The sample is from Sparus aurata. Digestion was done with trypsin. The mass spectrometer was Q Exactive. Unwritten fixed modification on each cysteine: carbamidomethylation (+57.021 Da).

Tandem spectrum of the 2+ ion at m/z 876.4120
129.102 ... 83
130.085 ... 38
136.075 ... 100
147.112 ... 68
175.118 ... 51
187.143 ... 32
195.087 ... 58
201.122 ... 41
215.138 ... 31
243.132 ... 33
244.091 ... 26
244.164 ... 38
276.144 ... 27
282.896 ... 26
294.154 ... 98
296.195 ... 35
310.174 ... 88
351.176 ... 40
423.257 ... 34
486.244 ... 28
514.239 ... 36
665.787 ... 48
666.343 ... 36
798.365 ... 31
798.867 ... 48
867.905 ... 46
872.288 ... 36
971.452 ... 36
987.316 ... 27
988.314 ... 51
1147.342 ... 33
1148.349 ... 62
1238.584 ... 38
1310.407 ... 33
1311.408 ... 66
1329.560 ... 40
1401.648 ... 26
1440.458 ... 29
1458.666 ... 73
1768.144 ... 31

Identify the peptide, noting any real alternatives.
VGHGYNTLEDQDLYK
Match probability: 99%

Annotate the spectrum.
129.10 (a2), 130.09 (y1-NH3), 136.08 (immonium Y), 147.11 (y1), 187.14 (int(TL-CO)), 195.09 (int(GH)), 215.14 (int(TL)), 243.13 (int(LE)), 244.09 (int(DQ)), 276.14 (b3-H2O), 294.15 (b3), 310.17 (y2), 351.18 (b4), 423.26 (y3), 486.24 (a5), 514.24 (b5), 666.34 (y5), 798.37 (y13++), 798.87 (y13++ M+1), 867.91 (parent-NH3++), 971.45 (b9), 1238.58 (y10), 1329.56 (b12), 1401.65 (y11), 1458.67 (y12)

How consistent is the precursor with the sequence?
By calculation the m/z is 876.4154, which means an error of -3.9 ppm.

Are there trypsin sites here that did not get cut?
No, none.

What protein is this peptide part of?
Adenosine deaminase (ADA, A0A671UZQ4), residues 308 to 322.

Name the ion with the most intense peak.
The peak at m/z 136.075 is assigned to immonium Y, which represents the immonium ion of tyrosine.